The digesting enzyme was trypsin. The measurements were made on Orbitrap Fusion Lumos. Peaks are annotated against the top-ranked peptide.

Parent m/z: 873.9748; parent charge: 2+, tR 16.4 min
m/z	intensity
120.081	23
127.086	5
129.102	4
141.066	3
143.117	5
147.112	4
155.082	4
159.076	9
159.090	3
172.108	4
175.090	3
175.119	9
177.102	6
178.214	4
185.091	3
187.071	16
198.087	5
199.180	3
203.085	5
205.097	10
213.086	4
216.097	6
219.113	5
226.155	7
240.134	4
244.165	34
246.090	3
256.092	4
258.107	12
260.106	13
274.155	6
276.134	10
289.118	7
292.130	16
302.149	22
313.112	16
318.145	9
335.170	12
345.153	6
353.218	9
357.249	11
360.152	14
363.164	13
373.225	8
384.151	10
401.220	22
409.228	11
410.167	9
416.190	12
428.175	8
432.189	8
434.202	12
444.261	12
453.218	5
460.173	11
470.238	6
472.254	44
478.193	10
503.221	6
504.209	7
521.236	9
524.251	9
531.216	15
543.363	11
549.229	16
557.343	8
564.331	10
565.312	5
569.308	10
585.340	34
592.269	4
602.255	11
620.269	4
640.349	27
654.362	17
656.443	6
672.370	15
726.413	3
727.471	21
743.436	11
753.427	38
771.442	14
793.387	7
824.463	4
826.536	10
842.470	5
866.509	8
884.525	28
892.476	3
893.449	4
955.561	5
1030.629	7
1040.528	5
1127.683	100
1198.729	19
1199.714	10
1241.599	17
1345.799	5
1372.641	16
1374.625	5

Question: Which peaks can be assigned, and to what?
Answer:
| m/z | ion |
|---|---|
| 147.11 | y_1 +K |
| 244.17 | y_2 +P |
| 357.25 | y_3 +L |
| 656.44 | y_6 +LSV |
| 727.47 | y_7 +A |
| 826.54 | y_8 +V |
| 1030.63 | y_10 +GF |
| 1127.68 | y_11 +P |
| 1198.73 | y_12 +A |
| 1345.80 | y_13 +F |
| 187.07 | b_2 +AD |
| 258.11 | b_3 +A |
| 549.23 | b_6 +SGF |
| 620.27 | b_7 +A |
| 129.10 | y_1-18 |
| 226.16 | y_2-18 |
| 384.15 | b_5-18 |
| 531.22 | b_6-18 |
| 602.26 | b_7-18 |
| 159.08 | a_2 |
| 521.24 | a_6 |
| 592.27 | a_7 |
| 198.09 | int(ASG-18) |
| 216.10 | int(ASG) |
| 276.13 | int(GFA) |
| 292.13 | int(SGF) |
| 302.15 | int(PGF) |
| 363.16 | int(ASGF) |
| 401.22 | int(PGFV) |
| 472.25 | int(PGFVA) |
| 585.34 | int(PGFVAL) |
| 120.08 | immonium F |

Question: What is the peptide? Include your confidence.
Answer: ADASGFAPGFVALSVLPK
Assignment confidence: 99%

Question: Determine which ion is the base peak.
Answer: m/z 1127.683 is y_11: the last 11 residues (PGFVALSVLPK), charge 1+.

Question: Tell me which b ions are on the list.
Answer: b2, b3, b6 and b7.

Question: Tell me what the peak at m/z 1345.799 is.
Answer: The peak at m/z 1345.799 is the ion y_13, which here means the last 13 residues (FAPGFVALSVLPK), charge 1+.

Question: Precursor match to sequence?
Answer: The theoretical value, m/z 873.9749, yields a relative error of -0.1 ppm.